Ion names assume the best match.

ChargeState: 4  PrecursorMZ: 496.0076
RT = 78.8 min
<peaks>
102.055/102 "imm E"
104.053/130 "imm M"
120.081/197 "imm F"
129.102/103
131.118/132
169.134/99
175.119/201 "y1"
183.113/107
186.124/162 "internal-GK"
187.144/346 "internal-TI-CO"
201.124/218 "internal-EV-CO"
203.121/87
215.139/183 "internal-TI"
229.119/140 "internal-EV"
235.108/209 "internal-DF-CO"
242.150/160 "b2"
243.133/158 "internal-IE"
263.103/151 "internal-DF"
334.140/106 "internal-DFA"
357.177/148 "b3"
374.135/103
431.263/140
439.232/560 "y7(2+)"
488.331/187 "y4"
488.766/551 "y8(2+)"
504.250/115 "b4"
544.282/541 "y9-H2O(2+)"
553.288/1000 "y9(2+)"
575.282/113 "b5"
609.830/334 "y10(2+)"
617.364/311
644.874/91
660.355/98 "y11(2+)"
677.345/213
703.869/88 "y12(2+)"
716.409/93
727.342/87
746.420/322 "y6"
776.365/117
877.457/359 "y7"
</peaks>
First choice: LQDFASTIEVMEEGKKR (near certain)
Formula: C85H141N23O29S; Calculated monoisotopic mass: 1979.9986 Da; Bonds covered: 12 of 16; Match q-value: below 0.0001; Organism: Mus musculus

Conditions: The sample was obtained from Mus musculus. MTBE/MeOH/NH4Cl extraction; protein pellet lysed in urea, reduced, alkylated, trypsin digested, C18 desalted; nanoLC Q Exactive HF-X, DDA, positive mode. The sample: genotype: wild type; health: healthy. Proteins were digested with trypsin. Instrument: Q Exactive HF-X, HCD.